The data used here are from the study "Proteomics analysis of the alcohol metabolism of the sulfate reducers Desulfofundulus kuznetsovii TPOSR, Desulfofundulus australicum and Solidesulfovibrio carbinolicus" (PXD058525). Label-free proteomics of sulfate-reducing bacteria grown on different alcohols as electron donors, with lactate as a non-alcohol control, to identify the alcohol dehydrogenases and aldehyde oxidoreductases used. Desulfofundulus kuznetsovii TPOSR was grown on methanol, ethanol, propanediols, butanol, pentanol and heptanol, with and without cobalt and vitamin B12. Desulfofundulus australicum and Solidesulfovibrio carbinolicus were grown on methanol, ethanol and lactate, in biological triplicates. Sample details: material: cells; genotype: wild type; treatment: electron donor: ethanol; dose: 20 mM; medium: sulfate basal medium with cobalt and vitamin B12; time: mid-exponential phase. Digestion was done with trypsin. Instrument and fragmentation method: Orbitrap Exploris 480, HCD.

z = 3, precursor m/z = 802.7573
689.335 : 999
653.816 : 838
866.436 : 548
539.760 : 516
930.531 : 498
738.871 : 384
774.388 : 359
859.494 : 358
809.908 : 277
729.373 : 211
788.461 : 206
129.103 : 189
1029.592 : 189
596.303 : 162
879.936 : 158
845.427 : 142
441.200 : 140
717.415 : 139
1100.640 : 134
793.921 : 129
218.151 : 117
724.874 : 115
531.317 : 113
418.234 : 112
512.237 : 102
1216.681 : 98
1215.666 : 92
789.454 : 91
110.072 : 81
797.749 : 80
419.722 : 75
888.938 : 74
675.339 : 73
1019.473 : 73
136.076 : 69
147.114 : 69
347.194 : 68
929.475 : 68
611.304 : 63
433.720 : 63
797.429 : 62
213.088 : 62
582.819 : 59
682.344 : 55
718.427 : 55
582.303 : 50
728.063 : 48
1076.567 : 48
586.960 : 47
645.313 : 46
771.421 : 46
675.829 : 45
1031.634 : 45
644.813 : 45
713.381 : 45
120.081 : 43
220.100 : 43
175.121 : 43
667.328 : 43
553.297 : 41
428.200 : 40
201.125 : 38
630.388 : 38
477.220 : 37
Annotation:
110.072: imm. H
129.103: y1-H2O
147.114: y1
201.125: y2-NH3
213.088: int(PD)
218.151: y2
347.194: y3
418.234: y4
433.720: b7++
441.200: int(PDLD)
512.237: int(PDLDA)
531.317: y5
539.760: b9++
596.303: b10++
611.304: int(PDLDAV)
630.388: y6
644.813: b11-H2O++
645.313: b11-H2O++ isotope
653.816: b11++
689.335: b12++
713.381: y15-H2O++
717.415: y7
729.373: b6
738.871: b13++
774.388: b14++
788.461: y8
809.908: b15++
845.427: b16++
859.494: y9
866.436: b7
879.936: b17-H2O++
888.938: b17++
929.475: b18-H2O++
930.531: y10
1029.592: y11
1100.640: y12
1215.666: y13
Candidate: TAVRWDHPDLDAVAAASVLAEAK (99%)
Elemental formula: C106H168N30O34
Calculated monoisotopic mass: 2405.2339 Da
Error: +6.7 ppm
Cleavages seen: 16 of 22
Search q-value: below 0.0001
Protein match: LUD domain-containing protein (C3Y92_12610, A0A4P6HLK6)